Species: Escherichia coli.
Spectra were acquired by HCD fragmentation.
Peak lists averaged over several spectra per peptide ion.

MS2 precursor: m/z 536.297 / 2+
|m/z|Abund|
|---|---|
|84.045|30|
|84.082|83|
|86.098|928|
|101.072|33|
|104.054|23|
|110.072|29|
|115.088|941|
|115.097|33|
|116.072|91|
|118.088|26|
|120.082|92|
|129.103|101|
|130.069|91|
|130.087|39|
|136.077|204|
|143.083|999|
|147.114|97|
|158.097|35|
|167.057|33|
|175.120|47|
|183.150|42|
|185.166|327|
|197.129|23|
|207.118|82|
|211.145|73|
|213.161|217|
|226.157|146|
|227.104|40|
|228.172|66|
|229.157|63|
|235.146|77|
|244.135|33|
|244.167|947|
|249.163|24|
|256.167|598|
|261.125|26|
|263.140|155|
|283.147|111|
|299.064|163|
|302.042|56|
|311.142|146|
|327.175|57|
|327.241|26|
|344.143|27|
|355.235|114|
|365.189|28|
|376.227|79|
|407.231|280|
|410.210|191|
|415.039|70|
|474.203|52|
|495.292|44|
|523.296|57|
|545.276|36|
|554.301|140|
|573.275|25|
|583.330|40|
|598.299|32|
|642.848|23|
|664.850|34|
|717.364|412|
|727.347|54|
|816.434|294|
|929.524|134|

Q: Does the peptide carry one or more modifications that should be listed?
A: Yes, this peptide has carbamylation on the N-terminus.

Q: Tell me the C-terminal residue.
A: K, lysine.

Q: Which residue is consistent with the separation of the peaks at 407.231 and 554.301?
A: A gap of 147.070 fits phenylalanine (F), residue mass 147.068.

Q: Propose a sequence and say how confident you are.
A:
1) [+43.0058]-VLVYFYPK (very high)

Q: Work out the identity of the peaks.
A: {"84.082": "K-NH3 immonium", "86.098": "L/I immonium", "115.088": "a1", "120.082": "F immonium", "129.103": "y1-H2O", "130.087": "y1-NH3", "136.077": "Y immonium", "143.083": "b1", "147.114": "y1", "185.166": "LV-CO internal", "213.161": "LV internal", "226.157": "y2-H2O", "228.172": "a2", "235.146": "VY-CO internal", "244.167": "y2", "256.167": "b2", "261.125": "YP internal", "263.140": "VY internal", "283.147": "YF-CO internal", "311.142": "YF internal", "327.241": "a3", "355.235": "b3", "376.227": "LVY internal", "407.231": "y3", "410.210": "VYF internal", "474.203": "YFY internal", "523.296": "LVYF internal", "554.301": "y4", "573.275": "VYFY internal", "717.364": "y5", "816.434": "y6", "929.524": "y7"}

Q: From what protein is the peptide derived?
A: Peroxiredoxin Bcp (bcp, P0AE52), residues 33 to 40.

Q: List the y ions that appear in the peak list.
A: y1, y2, y3, y4, y5, y6 and y7.

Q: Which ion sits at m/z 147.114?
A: The signal at m/z 147.114 corresponds to y1, namely the last residue (K), charge 1+.

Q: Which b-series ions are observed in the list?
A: b1, b2 and b3.